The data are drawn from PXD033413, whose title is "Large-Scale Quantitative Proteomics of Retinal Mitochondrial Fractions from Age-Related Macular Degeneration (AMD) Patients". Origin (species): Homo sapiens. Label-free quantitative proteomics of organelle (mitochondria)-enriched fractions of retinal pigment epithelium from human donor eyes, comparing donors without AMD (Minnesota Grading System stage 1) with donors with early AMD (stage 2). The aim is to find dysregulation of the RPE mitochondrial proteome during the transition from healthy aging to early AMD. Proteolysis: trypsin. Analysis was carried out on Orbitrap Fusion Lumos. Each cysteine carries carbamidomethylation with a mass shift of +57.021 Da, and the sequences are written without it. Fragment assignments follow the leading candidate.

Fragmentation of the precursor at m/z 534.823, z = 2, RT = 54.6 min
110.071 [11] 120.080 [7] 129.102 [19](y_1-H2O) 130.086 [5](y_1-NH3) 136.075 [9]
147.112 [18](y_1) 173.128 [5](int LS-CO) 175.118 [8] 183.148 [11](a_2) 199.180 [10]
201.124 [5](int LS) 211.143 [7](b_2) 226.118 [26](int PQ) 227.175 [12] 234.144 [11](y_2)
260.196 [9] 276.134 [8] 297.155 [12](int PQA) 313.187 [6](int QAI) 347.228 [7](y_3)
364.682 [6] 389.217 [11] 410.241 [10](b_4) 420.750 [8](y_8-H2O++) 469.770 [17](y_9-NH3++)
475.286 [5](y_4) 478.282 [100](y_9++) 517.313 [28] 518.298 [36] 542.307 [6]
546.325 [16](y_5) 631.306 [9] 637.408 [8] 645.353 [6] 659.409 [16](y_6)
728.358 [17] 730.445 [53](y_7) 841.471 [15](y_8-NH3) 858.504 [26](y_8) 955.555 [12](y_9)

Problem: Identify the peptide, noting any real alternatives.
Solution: IPQAIAQLSK
Certainty: very high
Could also be: none in contention

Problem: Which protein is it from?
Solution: NADH dehydrogenase [ubiquinone] 1 alpha subcomplex subunit 9, mitochondrial (NDUFA9, Q16795), residues 148 to 157.

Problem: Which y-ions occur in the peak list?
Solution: y1, y2, y3, y4, y5, y6, y7, y8 and y9.

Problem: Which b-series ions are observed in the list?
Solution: b2 and b4.

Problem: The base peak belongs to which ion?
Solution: At m/z 478.282: y_9++, corresponding to the last 9 residues (PQAIAQLSK), charge 2+.